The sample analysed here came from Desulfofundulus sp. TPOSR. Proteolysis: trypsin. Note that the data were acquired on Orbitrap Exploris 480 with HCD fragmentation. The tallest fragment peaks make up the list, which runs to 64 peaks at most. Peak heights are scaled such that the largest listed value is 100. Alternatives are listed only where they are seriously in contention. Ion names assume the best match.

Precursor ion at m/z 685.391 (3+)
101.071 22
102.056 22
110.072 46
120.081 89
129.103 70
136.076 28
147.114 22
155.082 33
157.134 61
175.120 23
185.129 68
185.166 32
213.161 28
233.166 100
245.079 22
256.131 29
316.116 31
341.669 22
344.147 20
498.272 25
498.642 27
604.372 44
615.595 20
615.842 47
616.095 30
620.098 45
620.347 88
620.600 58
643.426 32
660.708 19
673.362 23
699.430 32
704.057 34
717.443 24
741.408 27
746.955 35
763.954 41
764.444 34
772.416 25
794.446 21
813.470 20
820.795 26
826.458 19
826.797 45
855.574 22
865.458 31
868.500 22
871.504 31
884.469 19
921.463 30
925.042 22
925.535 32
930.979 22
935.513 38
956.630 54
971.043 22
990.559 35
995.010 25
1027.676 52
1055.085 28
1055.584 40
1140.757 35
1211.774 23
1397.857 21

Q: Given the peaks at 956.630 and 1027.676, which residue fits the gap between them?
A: Gap: 71.046 | Match: alanine (A) | Residue mass: 71.037

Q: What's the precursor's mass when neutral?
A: Neutral mass: 2053.151 Da; formula: (m/z − 1.00728) × 3.

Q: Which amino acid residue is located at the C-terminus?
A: Arginine [R].

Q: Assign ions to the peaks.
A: [(175.120, "y1"), (643.426, "y5"), (855.574, "y7"), (956.630, "y8"), (1027.676, "y9"), (1140.757, "y10"), (1211.774, "y11"), (1397.857, "y13"), (699.430, "y13^2"), (763.954, "y14^2"), (935.513, "y17^2"), (971.043, "y18^2"), (185.129, "b2"), (157.134, "a2"), (316.116, "internal-AED"), (344.147, "internal-EDV"), (102.056, "immonium E")]

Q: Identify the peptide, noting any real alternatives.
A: IAEDVEGEALATLVLNKLR
Est. probability: 99%